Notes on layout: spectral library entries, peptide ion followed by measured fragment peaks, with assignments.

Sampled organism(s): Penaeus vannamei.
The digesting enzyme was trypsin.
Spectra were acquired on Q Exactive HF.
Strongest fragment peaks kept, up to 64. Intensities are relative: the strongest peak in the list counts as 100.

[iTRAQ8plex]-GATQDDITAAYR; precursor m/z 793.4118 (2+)
110.07=12.06
136.07=12.47 <immonium Y>
139.09=11.19
141.09=33.81
143.10=27.76
145.10=30.45
145.11=10.24
147.11=33.10
158.09=9.22 <y1-NH3>
159.10=17.06
163.11=19.00
175.12=60.17 <y1>
186.12=16.65
201.18=84.89
203.18=50.66
205.19=13.59
214.12=12.10
215.14=14.91
219.19=46.83
221.19=31.17
223.20=10.95
247.11=12.41
249.09=10.54
267.10=21.53
305.21=26.51
313.18=13.63
321.15=19.37 <y2-NH3>
329.18=65.08
348.15=10.59
362.23=50.37 <b1>
366.17=14.87
392.23=13.91
400.25=15.69
405.27=19.94 <a2>
428.25=45.11
433.27=30.40 <b2>
451.31=20.59
480.25=10.26 <y4>
507.26=30.22
520.33=22.66
527.31=9.47
534.31=10.10 <b3>
580.29=14.58
622.29=44.24
628.34=9.73
694.39=66.77 <y6>
766.34=12.00
777.41=17.33 <b5>
784.88=10.15 <parent-NH3^2+>
809.41=39.49 <y7>
821.47=11.40
892.43=32.46 <b6>
893.42=10.18
924.43=9.63 <y8>
965.54=17.13
1153.54=19.80 <y10>
1224.56=16.49 <y11>
1281.61=100.00
1367.63=19.00
1368.60=13.68
1425.67=9.90
1426.69=9.33
1441.69=13.70
1443.70=23.06
Assignment confidence: 99%

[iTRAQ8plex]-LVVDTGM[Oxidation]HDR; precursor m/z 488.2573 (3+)
102.05=8.10
110.07=99.76 <immonium H>
112.09=6.93 <immonium R-NH3>
136.08=20.68
139.09=15.80
141.09=24.52
143.10=11.74
145.10=20.21
147.11=17.41
149.12=7.59
153.11=46.51
156.08=10.78
156.10=12.48
157.10=15.12
158.08=14.72
159.10=23.02
160.09=33.40
161.11=8.34
163.10=10.94
163.11=21.30
174.13=12.34
175.12=58.11 <y1>
183.15=9.20
199.11=7.82
201.18=36.69
203.18=22.63
205.19=7.49
216.10=7.29
219.19=25.39
221.19=18.71
223.20=7.71
253.08=27.98
255.08=7.21
272.17=10.15
290.15=7.78 <y2>
305.21=31.52
317.17=8.43
323.22=19.25
327.19=7.79
334.66=8.70 <y6-CH4SO^2+>
366.66=9.21 <y6^2+>
376.24=6.74
390.30=8.57 <a1>
417.24=13.49
418.29=100.00 <b1>
427.19=7.77
445.27=10.08
451.31=31.13
466.27=9.51
509.27=12.28
516.31=18.63
517.36=52.93 <b2>
521.29=6.91
567.26=15.04 <y5-CH4SO>
628.32=12.57
631.26=6.83 <y5>
662.40=6.71
668.31=19.36 <y6-CH4SO>
710.40=8.71
731.46=7.65 <b4>
783.34=25.17 <y7-CH4SO>
839.44=7.78
847.33=11.09 <y7>
882.40=10.47 <y8-CH4SO>
Assignment confidence: 99%

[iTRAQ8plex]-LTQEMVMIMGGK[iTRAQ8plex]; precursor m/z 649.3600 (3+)
102.06=7.34 <immonium E>
104.05=71.37 <immonium M>
110.07=11.32
130.07=5.96
136.08=35.37
141.09=5.85
143.10=16.91
145.10=17.69
145.11=7.23
146.03=18.11
147.11=13.01
148.95=9.18
156.08=9.18
158.08=10.52
159.09=24.24
160.09=8.21
163.10=5.58
163.11=9.15
169.13=7.45
175.12=7.71
201.18=45.28
203.18=10.77
209.97=29.58
217.14=20.90 <int MI-CO>
219.19=53.07
221.19=7.39
245.13=7.56 <int MI>
253.08=20.03
293.11=9.94
305.21=20.50 <tag ion>
317.17=5.32
323.22=11.46
347.17=6.80
388.72=27.45
407.22=14.08
418.29=65.42 <b1>
423.22=5.30
451.32=43.73 <y1>
454.24=12.94
471.16=11.42
472.17=11.75
478.22=6.71
503.78=8.23
508.34=20.92 <y2>
519.34=9.44 <b2>
548.37=7.46
562.35=5.25
564.36=6.51
565.36=100.00 <y3>
580.37=11.73
586.39=14.39
589.16=8.29
647.40=9.76 <b3>
677.36=10.06
696.40=45.54 <y4>
748.44=5.88
776.44=64.00 <b4>
786.50=5.21
809.49=10.58 <y5>
853.48=9.48
907.48=62.60 <b5>
940.53=8.91 <y6>
1006.55=63.27 <b6>
1137.59=33.50 <b7>
Assignment confidence: 99%